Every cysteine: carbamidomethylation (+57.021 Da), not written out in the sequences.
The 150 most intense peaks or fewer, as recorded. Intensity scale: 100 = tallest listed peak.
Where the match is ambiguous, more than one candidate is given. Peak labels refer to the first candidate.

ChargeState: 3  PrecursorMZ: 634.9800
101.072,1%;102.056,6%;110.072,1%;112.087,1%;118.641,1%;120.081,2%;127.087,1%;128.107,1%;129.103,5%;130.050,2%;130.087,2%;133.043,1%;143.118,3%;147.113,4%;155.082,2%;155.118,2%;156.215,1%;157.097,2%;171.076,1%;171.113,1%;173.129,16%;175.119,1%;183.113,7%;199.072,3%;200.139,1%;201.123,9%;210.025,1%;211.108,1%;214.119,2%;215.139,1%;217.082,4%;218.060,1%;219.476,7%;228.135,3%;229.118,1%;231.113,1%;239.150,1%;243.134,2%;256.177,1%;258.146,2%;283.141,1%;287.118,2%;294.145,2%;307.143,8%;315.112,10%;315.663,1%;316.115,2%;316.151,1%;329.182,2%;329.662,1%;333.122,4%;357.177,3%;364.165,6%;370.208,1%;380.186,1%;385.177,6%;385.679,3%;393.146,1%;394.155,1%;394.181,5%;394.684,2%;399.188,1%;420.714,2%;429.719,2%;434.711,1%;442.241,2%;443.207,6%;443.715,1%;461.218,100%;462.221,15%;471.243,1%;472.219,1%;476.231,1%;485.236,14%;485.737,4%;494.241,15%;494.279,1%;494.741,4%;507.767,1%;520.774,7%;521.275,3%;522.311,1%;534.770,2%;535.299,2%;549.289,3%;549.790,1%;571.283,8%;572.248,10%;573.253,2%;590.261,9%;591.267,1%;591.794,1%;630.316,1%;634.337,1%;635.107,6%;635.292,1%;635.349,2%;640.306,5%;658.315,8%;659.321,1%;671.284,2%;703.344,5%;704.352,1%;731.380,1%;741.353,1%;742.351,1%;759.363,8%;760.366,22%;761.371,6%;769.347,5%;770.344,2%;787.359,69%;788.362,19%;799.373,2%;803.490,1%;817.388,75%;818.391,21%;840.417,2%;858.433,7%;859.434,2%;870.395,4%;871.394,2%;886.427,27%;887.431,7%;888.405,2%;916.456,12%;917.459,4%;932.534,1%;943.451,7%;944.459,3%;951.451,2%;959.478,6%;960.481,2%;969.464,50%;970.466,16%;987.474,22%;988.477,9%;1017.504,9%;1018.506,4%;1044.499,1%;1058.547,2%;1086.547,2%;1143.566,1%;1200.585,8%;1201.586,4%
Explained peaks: y4 at 461.218, y8 at 817.388, b7 at 787.359, b9-H2O at 969.464, b8 at 886.427, y7 at 760.366, b9 at 987.474, y8 13C at 818.391, b7 13C at 788.362, b9-H2O 13C at 970.466, internal VT-CO at 173.129, b9++ at 494.241, y4 13C at 462.221, b9-H2O++ at 485.236, y9 at 916.456, internal PGC at 315.112, y5-H2O at 572.248, internal VT at 201.123, y5 at 590.261, b9 13C at 988.477, y10 at 1017.504, y2 at 307.143, a7 at 759.363, b6 at 658.315, b5 at 571.283, b12 at 1200.585, b8 13C at 887.431, a8 at 858.433, internal VT-H2O at 183.113, E immonium at 102.056, y3 at 364.165, a9 at 959.478, b7-H2O++ at 385.177, y7 13C at 761.371, y4-H2O at 443.207, y1-H2O at 129.103, b7-H2O at 769.347, b6-H2O at 640.306, b7++ at 394.181, y6 at 703.344, y9 13C at 917.459, b9++ 13C at 494.741, b17-NH3++ at 870.395, y10 13C at 1018.506, internal ES at 217.082, b12 13C at 1201.586, y1 at 147.113, b9-H2O++ 13C at 485.737, internal GL-CO at 143.118, internal ES-H2O at 199.072, internal GGL at 228.135, internal GGLE at 357.177, b7-H2O++ 13C at 385.679, a8 13C at 859.434, a10 at 1058.547, b10-H2O++ at 534.770, a9 13C at 960.481, y5-NH3++ at 287.118, b10 at 1086.547, internal VGG at 214.119, b4 at 442.241, internal LE at 243.134, internal PG at 155.082, b7-H2O 13C at 770.344, b7++ 13C at 394.684, internal TVG at 258.146, internal VG at 157.097, y1-NH3 at 130.087, y5-H2O 13C at 573.253, b2-NH3++ at 120.081, y8-H2O at 799.373, internal GEE at 316.115, internal EV-H2O at 211.108, internal LE-CO at 215.139, b11 at 1143.566, b6 13C at 659.321, b12-H2O++ at 591.794, b6++ at 329.662, internal GL at 171.113, b2-NH3 at 239.150, b8-H2O++ at 434.711, b2 at 256.177, C(cam) immonium at 133.043, b8++ at 443.715, y4++ at 231.113, y5 13C at 591.267, internal SEV at 316.151, internal RGEE at 472.219, y6 13C at 704.352, internal EV at 229.118, internal GC at 218.060, internal PG-CO at 127.087, R-NH3 immonium at 112.087
Candidate: VRGEESEVTVGGLEPGCK
Assignment confidence: very strong, 99%
Also possible: nothing close
Elemental formula: C78H131N23O30S; Theoretical neutral mass: 1901.9153 Da; Explained intensity: 89%; Bond coverage: 15 of 17; From protein: Tenascin-X (TNXB, P22105); Precursor neutral mass: 1901.918 Da; Residues the ladder does not order: V1-R2, G3-E4

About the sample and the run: Sample origin: Homo sapiens. The protein sample was treated with trypsin for digestion. Instrument: Q Exactive.